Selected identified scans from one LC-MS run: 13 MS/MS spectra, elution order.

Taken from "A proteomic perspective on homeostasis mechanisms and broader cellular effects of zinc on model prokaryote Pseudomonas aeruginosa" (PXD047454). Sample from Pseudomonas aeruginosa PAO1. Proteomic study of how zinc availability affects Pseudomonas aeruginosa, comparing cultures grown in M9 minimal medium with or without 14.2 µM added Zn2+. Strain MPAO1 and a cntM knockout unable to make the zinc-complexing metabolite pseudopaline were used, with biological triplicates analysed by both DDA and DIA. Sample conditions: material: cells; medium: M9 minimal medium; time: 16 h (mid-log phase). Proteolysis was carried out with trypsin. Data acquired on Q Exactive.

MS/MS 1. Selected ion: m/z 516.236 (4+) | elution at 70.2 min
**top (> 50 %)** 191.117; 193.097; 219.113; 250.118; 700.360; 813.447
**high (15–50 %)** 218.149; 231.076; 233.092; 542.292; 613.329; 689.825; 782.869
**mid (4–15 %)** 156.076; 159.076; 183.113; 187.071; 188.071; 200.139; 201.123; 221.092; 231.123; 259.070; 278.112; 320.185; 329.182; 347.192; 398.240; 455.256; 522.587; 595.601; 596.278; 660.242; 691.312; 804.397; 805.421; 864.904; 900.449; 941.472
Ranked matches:
1. NYGYGEDGKHHETNLEAK | fairly confident, 90%
Theoretical neutral mass: 2060.9188 Da
Protein's organism: Pseudomonas aeruginosa
Fragment matches: 200.139 is y2-H2O+; 201.123 is y2-NH3+; 218.149 is y2+; 250.118 is a2+; 278.112 is b2+; 329.182 is y3-H2O+; 347.192 is y3+; 782.869 is y14++; 941.472 is y8+
Probably mixed in: AFLSASGPGPK, 2+, precursor 516.28. Ions: 219.113 is b2+; 398.240 is y4+; 542.292 is y6+; 613.329 is y7+; 700.360 is y8+; 813.447 is y9+

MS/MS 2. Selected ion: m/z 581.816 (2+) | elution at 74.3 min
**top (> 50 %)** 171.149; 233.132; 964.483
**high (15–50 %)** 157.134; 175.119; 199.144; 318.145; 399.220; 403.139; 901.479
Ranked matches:
1. VVEAVQQFSR | fairly confident, 90%
Theoretical neutral mass: 1161.6142 Da
Protein's organism: Pseudomonas aeruginosa
Fragment matches: 171.149 is a2+; 175.119 is y1+; 199.144 is b2+; 399.220 is b4+; 901.479 is b8+; 964.483 is y8+

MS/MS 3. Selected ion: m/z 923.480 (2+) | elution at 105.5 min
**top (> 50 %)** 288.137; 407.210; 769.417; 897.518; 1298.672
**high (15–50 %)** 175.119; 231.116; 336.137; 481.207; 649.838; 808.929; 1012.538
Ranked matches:
1. VMGFIGGTADKPAPITDR | fairly confident, 90%
Theoretical neutral mass: 1844.9455 Da
Protein's organism: Pseudomonas aeruginosa
Fragment matches: 175.119 is y1+; 231.116 is b2+; 288.137 is b3+; 336.137 is MGF internal; 649.838 is y13++; 769.417 is y7+; 897.518 is y8+; 1012.538 is y9+; 1298.672 is y13+

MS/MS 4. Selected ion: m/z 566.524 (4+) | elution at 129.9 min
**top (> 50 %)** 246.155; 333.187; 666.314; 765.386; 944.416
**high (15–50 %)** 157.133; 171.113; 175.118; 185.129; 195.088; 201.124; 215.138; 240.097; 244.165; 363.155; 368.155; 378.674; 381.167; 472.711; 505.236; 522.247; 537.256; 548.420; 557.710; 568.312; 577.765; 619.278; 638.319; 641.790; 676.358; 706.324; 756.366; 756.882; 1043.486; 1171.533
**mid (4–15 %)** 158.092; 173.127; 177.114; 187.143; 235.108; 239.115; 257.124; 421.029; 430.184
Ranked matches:
1. HGWWVVAQQQVTSHNGDASR | confident, 99%
Theoretical neutral mass: 2262.0679 Da
Fragment matches: 158.092 is y1-NH3+; 171.113 is VA internal; 173.127 is VT-CO internal; 175.118 is y1+; 195.088 is b2+; 201.124 is VT internal; 257.124 is QQ internal; 333.187 is y3+; 363.155 is b3-H2O+; 378.674 is y7++; 381.167 is b3+; 430.184 is GWW internal; 472.711 is y9++; 505.236 is y5+; 522.247 is y10++; 577.765 is y11-NH3++; 619.278 is y6+; 638.319 is a5+; 641.790 is y12-NH3++; 666.314 is b5+; 765.386 is b6+; 944.416 is y9+; 1043.486 is y10+; 1171.533 is y11+

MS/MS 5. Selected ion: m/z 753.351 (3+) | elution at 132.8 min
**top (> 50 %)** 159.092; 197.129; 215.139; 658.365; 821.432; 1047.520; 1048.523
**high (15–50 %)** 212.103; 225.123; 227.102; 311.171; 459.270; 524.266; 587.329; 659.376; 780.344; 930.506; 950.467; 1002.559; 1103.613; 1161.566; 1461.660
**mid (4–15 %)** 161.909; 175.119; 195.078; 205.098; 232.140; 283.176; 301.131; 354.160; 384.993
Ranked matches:
1. ELEDPNVWNNPEYAQNLGR | confident, 99%
Theoretical neutral mass: 2257.0400 Da
Protein's organism: Pseudomonas aeruginosa
Fragment matches: 159.092 is immonium W; 175.119 is y1+; 212.103 is PN internal; 215.139 is a2+; 225.123 is b2-H2O+; 227.102 is PE internal; 232.140 is y2+; 301.131 is WN internal; 311.171 is PNV internal; 354.160 is b3-H2O+; 459.270 is y4+; 524.266 is y9++; 587.329 is y5+; 658.365 is y6+; 780.344 is b7-NH3+; 821.432 is y7+; 950.467 is y8+; 1047.520 is y9+; 1048.523 is y9+ M+1; 1161.566 is y10+

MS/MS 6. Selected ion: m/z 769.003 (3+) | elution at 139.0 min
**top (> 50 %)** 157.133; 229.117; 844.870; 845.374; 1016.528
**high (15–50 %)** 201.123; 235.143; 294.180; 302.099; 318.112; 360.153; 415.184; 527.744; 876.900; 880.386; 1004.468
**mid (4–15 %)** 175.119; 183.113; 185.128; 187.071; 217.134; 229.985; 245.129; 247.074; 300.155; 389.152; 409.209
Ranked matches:
1. LDADMAPFDSC[Carbamidomethyl]AQQSMKDFK | fairly confident, 90%
Theoretical neutral mass: 2303.9861 Da
Protein's organism: Pseudomonas aeruginosa
Fragment matches: 201.123 is a2+; 229.117 is b2+; 294.180 is y2+; 300.155 is b3+; 302.099 is DAD internal; 318.112 is ADM internal; 360.153 is PFD internal; 409.209 is y3+; 415.184 is b4+; 844.870 is y14++; 845.374 is y14++ M+1; 880.386 is y15++

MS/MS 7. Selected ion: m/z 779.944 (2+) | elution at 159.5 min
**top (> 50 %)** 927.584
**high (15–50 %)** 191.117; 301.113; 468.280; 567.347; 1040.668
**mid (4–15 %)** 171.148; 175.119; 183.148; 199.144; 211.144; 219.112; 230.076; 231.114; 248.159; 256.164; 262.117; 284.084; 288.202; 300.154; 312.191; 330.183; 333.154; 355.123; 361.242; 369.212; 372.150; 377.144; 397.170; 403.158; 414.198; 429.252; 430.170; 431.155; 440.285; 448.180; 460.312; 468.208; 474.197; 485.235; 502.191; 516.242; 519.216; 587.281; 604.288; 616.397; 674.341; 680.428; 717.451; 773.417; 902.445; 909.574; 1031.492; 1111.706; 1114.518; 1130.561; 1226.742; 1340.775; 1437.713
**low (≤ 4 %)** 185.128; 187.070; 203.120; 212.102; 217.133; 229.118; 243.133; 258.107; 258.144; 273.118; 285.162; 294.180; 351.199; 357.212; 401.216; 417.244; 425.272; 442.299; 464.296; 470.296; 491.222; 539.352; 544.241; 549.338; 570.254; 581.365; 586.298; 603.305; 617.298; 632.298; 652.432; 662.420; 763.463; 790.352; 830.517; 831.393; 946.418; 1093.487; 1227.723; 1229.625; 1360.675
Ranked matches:
1. AFNDALPLTGVVLTK | confident, 99%
Theoretical neutral mass: 1557.8766 Da
Protein's organism: Pseudomonas aeruginosa
Fragment matches: 191.117 is a2+; 219.112 is b2+; 248.159 is y2+; 256.164 is GVV internal; 258.144 is TGV internal; 294.180 is PLT-H2O internal; 300.154 is DAL internal; 301.113 is NDA internal; 312.191 is PLT internal; 333.154 is b3+; 357.212 is TGVV internal; 361.242 is y3+; 369.212 is PLTG internal; 377.144 is FND internal; 414.198 is NDAL internal; 425.272 is LPLT internal; 430.170 is b4-H2O+; 431.155 is b4-NH3+; 442.299 is y4-H2O+; 448.180 is b4+; 460.312 is y4+; 464.296 is y9++; 468.280 is PLTGV internal; 491.222 is a5+; 502.191 is b5-NH3+; 519.216 is b5+; 567.347 is PLTGVV internal; 616.397 is y6+; 632.298 is b6+; 717.451 is y7+; 909.574 is y9-H2O+; 927.584 is y9+; 1040.668 is y10+; 1111.706 is y11+; 1226.742 is y12+; 1340.775 is y13+
Probably mixed in: VVMVVEEVAADELR, 2+, precursor 779.91. Ions: 175.119 is y1+; 199.144 is b2+; 288.202 is y2+; 330.183 is b3+; 417.244 is y3+; 429.252 is b4+; 603.305 is y5+; 674.341 is y6+; 773.417 is y7+; 1031.492 is y9+; 1130.561 is y10+; 1229.625 is y11+; 1360.675 is y12+

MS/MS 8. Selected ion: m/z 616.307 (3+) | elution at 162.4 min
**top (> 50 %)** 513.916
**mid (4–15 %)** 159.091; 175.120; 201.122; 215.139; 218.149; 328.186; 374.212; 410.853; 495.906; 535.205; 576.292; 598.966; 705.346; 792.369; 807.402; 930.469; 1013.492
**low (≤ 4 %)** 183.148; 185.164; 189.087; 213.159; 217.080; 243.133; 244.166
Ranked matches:
1. VLDIGC[Carbamidomethyl]GGGILSEAMAQR | fairly confident, 90%
Theoretical neutral mass: 1845.9077 Da
Protein's organism: Pseudomonas aeruginosa
Fragment matches: 175.120 is y1+; 185.164 is a2+; 213.159 is b2+; 328.186 is b3+; 374.212 is y3+; 576.292 is y5+; 705.346 is y6+; 792.369 is y7+

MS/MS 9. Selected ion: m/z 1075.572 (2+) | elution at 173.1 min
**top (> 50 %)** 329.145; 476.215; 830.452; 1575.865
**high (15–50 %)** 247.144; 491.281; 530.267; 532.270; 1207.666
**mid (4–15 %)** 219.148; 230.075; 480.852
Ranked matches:
1. FVNDVPTGIYTIPEISSIGK | fairly confident, 90%
Theoretical neutral mass: 2149.1307 Da
Protein's organism: Pseudomonas aeruginosa
Fragment matches: 219.148 is a2+; 247.144 is b2+; 329.145 is VND internal; 476.215 is b4+; 491.281 is y5+; 830.452 is y8+; 1207.666 is y11+; 1575.865 is y15+

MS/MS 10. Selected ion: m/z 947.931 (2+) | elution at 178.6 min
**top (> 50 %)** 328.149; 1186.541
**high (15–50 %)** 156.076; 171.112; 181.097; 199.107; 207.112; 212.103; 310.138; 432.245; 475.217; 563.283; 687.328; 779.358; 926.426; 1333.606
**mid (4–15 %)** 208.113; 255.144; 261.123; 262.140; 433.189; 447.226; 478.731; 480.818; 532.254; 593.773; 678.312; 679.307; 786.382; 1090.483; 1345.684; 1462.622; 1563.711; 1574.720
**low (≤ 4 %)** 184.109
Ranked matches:
1. AYPTEFPYFTDMGLDK | confident, 99%
Theoretical neutral mass: 1893.8495 Da
Fragment matches: 171.112 is GL internal; 181.097 is PT-H2O internal; 199.107 is PT internal; 207.112 is a2+; 261.123 is YP internal; 262.140 is y2+; 310.138 is PTE-H2O internal; 328.149 is PTE internal; 432.245 is y4+; 475.217 is PTEF internal; 563.283 is y5+; 593.773 is y10++; 678.312 is y6+; 779.358 is y7+; 926.426 is y8+; 1186.541 is y10+; 1333.606 is y11+; 1563.711 is y13+

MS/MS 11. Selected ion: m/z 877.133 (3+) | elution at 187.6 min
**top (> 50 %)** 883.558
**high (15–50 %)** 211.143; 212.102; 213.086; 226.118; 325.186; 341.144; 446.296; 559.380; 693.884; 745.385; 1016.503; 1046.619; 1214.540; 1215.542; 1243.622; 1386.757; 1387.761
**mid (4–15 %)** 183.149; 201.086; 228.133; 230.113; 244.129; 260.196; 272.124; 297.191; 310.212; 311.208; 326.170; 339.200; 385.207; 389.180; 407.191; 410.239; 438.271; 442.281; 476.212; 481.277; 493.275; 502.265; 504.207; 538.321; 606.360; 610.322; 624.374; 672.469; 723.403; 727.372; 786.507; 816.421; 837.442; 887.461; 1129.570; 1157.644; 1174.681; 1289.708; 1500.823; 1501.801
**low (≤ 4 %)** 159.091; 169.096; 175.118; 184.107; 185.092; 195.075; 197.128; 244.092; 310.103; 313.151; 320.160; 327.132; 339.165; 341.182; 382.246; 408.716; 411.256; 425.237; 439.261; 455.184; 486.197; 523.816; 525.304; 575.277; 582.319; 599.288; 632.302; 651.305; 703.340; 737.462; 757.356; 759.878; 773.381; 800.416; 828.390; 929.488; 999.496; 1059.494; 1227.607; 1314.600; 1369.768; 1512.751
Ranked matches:
1. DKYPAGIAAEINPDQYPNILSVLK | confident, 99%
Theoretical neutral mass: 2628.3799 Da
Protein's organism: Pseudomonas aeruginosa
Fragment matches: 169.096 is PA internal; 184.107 is NP-CO internal; 185.092 is PD-CO internal; 201.086 is AE internal; 212.102 is NP internal; 213.086 is PD internal; 226.118 is b2-H2O+; 228.133 is IN internal; 244.092 is DQ internal; 244.129 is b2+; 260.196 is y2+; 272.124 is AAE internal; 325.186 is INP internal; 327.132 is NPD internal; 339.200 is PAGI internal; 341.144 is PDQ internal; 385.207 is IAAE internal; 389.180 is b3-H2O+; 407.191 is b3+; 408.716 is b8++; 410.239 is PAGIA internal; 438.271 is PNIL internal; 442.281 is y8++; 446.296 is y4+; 455.184 is NPDQ internal; 481.277 is PAGIAA internal; 504.207 is PDQY internal; 523.816 is y9++; 525.304 is PNILS internal; 559.380 is y5+; 575.277 is b5+; 624.374 is PNILSV internal; 632.302 is b6+; 672.469 is y6+; 693.884 is y12++; 727.372 is b7-H2O+; 745.385 is b7+; 786.507 is y7+; 816.421 is b8+; 883.558 is y8+; 887.461 is b9+; 1016.503 is b10+; 1046.619 is y9+; 1157.644 is y10-NH3+; 1174.681 is y10+; 1243.622 is b12+; 1289.708 is y11+; 1386.757 is y12+; 1387.761 is y12+ M+1

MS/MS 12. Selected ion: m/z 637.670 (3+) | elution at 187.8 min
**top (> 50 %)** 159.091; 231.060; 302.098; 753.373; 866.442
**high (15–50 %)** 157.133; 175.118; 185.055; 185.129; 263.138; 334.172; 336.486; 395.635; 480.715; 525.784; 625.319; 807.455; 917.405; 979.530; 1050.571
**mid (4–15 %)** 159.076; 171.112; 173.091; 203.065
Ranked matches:
1. DDALAVYLALLEAGHSPR | fairly confident, 90%
Theoretical neutral mass: 1909.9898 Da
Protein's organism: Pseudomonas aeruginosa
Fragment matches: 157.133 is AL-CO internal; 171.112 is AV internal; 175.118 is y1+; 185.129 is AL internal; 203.065 is a2+; 231.060 is b2+; 263.138 is VY internal; 302.098 is b3+; 525.784 is y10++; 753.373 is y7+; 866.442 is y8+; 979.530 is y9+; 1050.571 is y10+

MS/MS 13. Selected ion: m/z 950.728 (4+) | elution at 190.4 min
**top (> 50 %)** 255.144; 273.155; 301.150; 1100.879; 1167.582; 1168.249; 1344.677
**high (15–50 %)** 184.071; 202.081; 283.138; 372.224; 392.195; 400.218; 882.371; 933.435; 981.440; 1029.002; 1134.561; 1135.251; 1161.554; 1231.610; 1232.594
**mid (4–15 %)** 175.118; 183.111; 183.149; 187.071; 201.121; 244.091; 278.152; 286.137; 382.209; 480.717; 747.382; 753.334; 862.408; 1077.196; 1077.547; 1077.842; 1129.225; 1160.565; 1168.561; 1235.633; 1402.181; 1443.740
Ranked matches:
1. GSGVVTAADIQLDHDVEIINGDHVIANLADNGALNMK | fairly confident, 90%
Theoretical neutral mass: 3798.8847 Da
Protein's organism: Pseudomonas aeruginosa
Fragment matches: 184.071 is b3-H2O+; 202.081 is b3+; 273.155 is a4+; 278.152 is y2+; 283.138 is b4-H2O+; 301.150 is b4+; 372.224 is a5+; 382.209 is b5-H2O+; 392.195 is y3+; 400.218 is b5+; 747.382 is y7+; 862.408 is y8+; 933.435 is y9+; 1160.565 is y11+; 1231.610 is y12+; 1344.677 is y13+; 1443.740 is y14+